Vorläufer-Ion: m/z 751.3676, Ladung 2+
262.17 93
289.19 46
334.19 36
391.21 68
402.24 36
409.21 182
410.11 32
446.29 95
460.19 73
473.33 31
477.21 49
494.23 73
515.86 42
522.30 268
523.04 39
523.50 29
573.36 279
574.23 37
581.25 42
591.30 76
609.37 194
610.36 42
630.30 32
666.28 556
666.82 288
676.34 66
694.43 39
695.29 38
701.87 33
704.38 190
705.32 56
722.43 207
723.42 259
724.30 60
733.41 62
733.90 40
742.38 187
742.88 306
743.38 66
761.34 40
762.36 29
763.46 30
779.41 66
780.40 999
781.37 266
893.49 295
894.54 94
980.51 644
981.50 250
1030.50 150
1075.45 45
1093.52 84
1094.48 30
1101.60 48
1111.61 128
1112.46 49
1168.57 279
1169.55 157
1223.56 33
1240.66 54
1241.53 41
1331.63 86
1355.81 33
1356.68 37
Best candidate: VAYGMSIGNSLFDK (firm)
Modifications: none
Molecular formula: C67H104N16O21S
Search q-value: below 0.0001
Protein's organism: Prymnesium parvum
Stretches of unproven order: S6-I7, N9-L11, D13-K14
Assignments:
262.17 93 "y2"
289.19 46 "n/a"
334.19 36 "b3"
391.21 68 "n/a"
402.24 36 "n/a"
409.21 182 "y3"
410.11 32 "y3 13C"
446.29 95 "n/a"
460.19 73 "n/a"
473.33 31 "n/a"
477.21 49 "n/a"
494.23 73 "a5"
515.86 42 "n/a"
522.30 268 "b5 or y4"
523.04 39 "n/a"
523.50 29 "n/a"
573.36 279 "n/a"
574.23 37 "n/a"
581.25 42 "a6"
591.30 76 "n/a"
609.37 194 "y5 or b6"
610.36 42 "n/a"
630.30 32 "n/a"
666.28 556 "y12^2+"
666.82 288 "n/a"
676.34 66 "n/a"
694.43 39 "a7"
695.29 38 "n/a"
701.87 33 "y13^2+"
704.38 190 "b7-H2O"
705.32 56 "n/a"
722.43 207 "b7"
723.42 259 "y6"
724.30 60 "y6 13C"
733.41 62 "n/a"
733.90 40 "n/a"
742.38 187 "prec-H2O^2+"
742.88 306 "n/a"
743.38 66 "n/a"
761.34 40 "b8-H2O"
762.36 29 "n/a"
763.46 30 "y7-NH3"
779.41 66 "b8"
780.40 999 "y7"
781.37 266 "y7 13C"
893.49 295 "y8 or b9"
894.54 94 "n/a"
980.51 644 "y9"
981.50 250 "y9 13C"
1030.50 150 "n/a"
1075.45 45 "n/a"
1093.52 84 "b11"
1094.48 30 "n/a"
1101.60 48 "n/a"
1111.61 128 "y10"
1112.46 49 "y10 13C"
1168.57 279 "y11"
1169.55 157 "y11 13C"
1223.56 33 "b12-NH3"
1240.66 54 "b12"
1241.53 41 "b12 13C"
1331.63 86 "y12"
1355.81 33 "n/a"
1356.68 37 "n/a"

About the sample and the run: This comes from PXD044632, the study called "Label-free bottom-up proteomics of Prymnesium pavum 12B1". Sample origin: Prymnesium parvum. Experimental condition: strain: 12B1; material: lyophilized cell pellet; extract: tryptic peptides (urea/SDS lysate). The proteins had been digested by trypsin. MS2 spectra: CID, acquired on Orbitrap Fusion. Fragment tolerance: 0.5 m/z.